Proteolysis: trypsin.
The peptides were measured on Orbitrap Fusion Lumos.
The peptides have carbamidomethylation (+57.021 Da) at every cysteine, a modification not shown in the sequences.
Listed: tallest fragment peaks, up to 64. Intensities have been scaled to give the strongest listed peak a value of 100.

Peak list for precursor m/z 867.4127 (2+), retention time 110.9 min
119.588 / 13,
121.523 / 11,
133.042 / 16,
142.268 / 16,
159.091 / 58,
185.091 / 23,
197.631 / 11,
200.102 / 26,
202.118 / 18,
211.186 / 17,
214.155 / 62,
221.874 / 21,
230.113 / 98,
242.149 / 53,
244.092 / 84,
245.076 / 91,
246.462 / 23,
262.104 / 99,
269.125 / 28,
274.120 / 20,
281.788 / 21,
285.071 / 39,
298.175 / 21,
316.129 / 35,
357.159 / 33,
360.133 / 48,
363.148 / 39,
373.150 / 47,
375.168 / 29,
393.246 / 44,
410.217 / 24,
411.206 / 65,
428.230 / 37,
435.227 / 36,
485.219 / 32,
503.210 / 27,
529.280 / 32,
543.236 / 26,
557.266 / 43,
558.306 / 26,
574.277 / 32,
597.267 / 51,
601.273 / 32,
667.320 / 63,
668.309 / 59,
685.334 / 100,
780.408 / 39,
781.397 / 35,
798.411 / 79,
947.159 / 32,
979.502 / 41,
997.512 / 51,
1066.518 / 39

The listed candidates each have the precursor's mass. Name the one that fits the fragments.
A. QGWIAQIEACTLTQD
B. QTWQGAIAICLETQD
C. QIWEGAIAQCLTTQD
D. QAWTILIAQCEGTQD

C (QIWEGAIAQCLTTQD). Matched b and y ions by option: 3 for A, 4 for B, 8 for C and 3 for D.

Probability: 0.99
What each peak is: {"262.104": "y2", "363.148": "y3", "242.149": "b2", "428.230": "b3", "557.266": "b4", "685.334": "b6", "798.411": "b7", "997.512": "b9", "244.092": "y2-H2O", "245.076": "y2-NH3", "410.217": "b3-H2O", "411.206": "b3-NH3", "597.267": "b5-NH3", "667.320": "b6-H2O", "668.309": "b6-NH3", "780.408": "b7-H2O", "781.397": "b7-NH3", "979.502": "b9-H2O", "214.155": "a2", "200.102": "internal AQ", "202.118": "internal TQ-CO", "230.113": "internal TQ", "274.120": "internal CL", "316.129": "internal WE", "357.159": "internal CLT-H2O", "360.133": "internal AQC", "373.150": "internal WEG", "375.168": "internal CLT", "133.042": "immonium C(cam)", "159.091": "immonium W"}